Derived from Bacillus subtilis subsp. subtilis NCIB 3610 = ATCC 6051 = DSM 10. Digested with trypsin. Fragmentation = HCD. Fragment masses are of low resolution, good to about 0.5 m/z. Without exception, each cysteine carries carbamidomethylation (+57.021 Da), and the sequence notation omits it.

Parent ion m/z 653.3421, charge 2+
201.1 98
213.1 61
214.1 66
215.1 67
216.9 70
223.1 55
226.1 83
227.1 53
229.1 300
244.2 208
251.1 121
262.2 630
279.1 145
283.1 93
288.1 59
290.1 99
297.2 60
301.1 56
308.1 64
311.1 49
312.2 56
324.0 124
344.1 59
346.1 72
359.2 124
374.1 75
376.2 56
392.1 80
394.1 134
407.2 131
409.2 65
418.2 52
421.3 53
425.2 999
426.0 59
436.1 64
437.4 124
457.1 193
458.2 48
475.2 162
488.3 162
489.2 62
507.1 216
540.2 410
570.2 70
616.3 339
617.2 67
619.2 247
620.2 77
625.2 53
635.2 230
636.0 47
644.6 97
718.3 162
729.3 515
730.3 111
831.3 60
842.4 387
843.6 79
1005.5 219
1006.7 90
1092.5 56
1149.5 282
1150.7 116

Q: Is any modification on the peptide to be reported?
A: Yes, cyclisation to pyroglutamate on the N-terminus.

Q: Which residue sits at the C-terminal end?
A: Lysine, i.e. K.

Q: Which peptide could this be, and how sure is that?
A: [Gln->pyro-Glu]-QYVTIVPDYPK
Match confidence: 99%
Next best: none

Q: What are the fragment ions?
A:
619.2,y5
244.2,y2
457.1,b4-H2O
475.2,b4
718.3,y6
407.2,y3
644.6,precursor-H2O^2+
226.1,y2-H2O
620.2,y5 isotope
374.1,b3
346.1,a3
570.2,b5-H2O
831.3,y7

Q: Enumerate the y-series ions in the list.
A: y2, y3, y5, y6 and y7.

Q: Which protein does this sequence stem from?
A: Adenine phosphoribosyltransferase (apt, O34443), residues 5 to 15.

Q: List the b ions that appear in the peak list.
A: b3 and b4.